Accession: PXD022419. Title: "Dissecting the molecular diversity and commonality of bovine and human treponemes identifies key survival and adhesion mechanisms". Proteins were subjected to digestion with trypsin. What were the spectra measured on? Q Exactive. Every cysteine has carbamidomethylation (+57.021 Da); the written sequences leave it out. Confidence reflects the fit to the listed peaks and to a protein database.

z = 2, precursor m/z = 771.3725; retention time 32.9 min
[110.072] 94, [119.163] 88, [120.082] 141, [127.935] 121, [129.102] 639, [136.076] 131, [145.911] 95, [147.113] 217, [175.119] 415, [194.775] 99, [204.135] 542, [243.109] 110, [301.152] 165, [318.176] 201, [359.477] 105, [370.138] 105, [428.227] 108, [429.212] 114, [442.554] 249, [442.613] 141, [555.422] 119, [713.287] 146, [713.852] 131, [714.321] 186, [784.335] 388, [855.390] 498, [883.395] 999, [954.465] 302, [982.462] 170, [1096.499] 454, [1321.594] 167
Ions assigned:
- 129.102: y_1-H2O
- 136.076: immonium Y
- 147.113: y_1
- 204.135: y_2
- 243.109: int(NQ)
- 301.152: y_3-NH3
- 318.176: y_3
- 370.138: b_3-NH3
- 428.227: y_4-H2O
- 429.212: y_4-NH3
- 713.287: b_5
- 713.852: y_12++
- 784.335: b_6
- 883.395: b_7
- 954.465: a_8
- 982.462: b_8
- 1096.499: b_9
- 1321.594: b_11-NH3
Top hit: DRDYYAVVNQNGK
Conf.: very strong
Modifications: none
Precursor mass error: +2.2 ppm
Matched intensity: 68%
Measured neutral mass: 1540.730 Da
Residues whose order the peaks leave open: R2-Y5